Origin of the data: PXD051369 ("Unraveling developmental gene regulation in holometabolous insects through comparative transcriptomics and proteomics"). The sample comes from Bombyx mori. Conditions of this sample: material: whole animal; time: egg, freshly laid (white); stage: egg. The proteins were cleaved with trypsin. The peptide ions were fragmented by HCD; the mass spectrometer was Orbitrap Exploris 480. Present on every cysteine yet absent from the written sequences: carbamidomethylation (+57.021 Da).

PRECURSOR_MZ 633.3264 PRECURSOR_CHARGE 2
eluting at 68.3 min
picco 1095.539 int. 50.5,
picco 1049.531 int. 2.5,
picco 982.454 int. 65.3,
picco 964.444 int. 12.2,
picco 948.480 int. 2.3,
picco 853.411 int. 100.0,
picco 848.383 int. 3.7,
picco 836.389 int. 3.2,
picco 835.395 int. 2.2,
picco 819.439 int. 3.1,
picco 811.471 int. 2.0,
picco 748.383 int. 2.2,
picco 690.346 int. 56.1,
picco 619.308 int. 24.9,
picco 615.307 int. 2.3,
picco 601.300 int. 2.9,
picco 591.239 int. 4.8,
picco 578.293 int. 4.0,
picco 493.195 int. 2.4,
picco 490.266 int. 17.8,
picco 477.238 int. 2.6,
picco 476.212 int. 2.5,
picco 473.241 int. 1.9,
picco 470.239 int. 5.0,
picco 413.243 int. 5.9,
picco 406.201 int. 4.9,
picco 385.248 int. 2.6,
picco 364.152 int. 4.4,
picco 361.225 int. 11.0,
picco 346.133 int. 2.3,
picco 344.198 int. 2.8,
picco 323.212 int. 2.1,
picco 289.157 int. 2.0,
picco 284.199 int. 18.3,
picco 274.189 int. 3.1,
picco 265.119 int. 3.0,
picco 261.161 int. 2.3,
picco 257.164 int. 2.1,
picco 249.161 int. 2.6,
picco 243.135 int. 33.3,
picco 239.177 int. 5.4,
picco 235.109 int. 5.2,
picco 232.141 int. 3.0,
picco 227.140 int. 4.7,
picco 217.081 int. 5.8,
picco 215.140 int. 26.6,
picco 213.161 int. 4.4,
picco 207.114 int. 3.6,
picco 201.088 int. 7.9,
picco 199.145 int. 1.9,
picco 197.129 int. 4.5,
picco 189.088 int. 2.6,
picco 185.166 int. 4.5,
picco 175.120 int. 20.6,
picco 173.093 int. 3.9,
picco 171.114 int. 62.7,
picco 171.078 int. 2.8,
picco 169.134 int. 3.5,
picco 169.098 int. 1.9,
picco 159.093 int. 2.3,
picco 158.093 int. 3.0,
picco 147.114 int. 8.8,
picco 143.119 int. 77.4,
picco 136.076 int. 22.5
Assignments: 175.120 y1+ +R, 274.189 y2+ +V, 361.225 y3+ +S, 490.266 y4+ +E, 619.308 y5+ +E, 690.346 y6+ +A, 853.411 y7+ +Y, 982.454 y8+ +E, 1095.539 y9+ +L, 171.114 b2+ +AV, 284.199 b3+ +L, 413.243 b4+ +E, 158.093 y1-NH3+, 257.164 y2-NH3+, 344.198 y3-NH3+, 473.241 y4-NH3+, 601.300 y5-H2O+, 835.395 y7-H2O+, 836.389 y7-NH3+, 964.444 y8-H2O+, 143.119 a2+, 385.248 a4+, 173.093 internal AE-CO, 185.166 internal VL-CO, 189.088 internal ES-CO, 201.088 internal AE, 207.114 internal YA-CO, 213.161 internal VL, 215.140 internal LE-CO, 217.081 internal ES, 235.109 internal YA, 243.135 internal LE, 364.152 internal EYA, 406.201 internal LEY, 477.238 internal LEYA, 493.195 internal EYAE, 136.076 immonium Y
Hits:
1. AVLEYAEESVR	0.99
Formula: C55H88N14O20
Error: +6.6 ppm
Intensity explained: 89%
Bond coverage: 9 of 10
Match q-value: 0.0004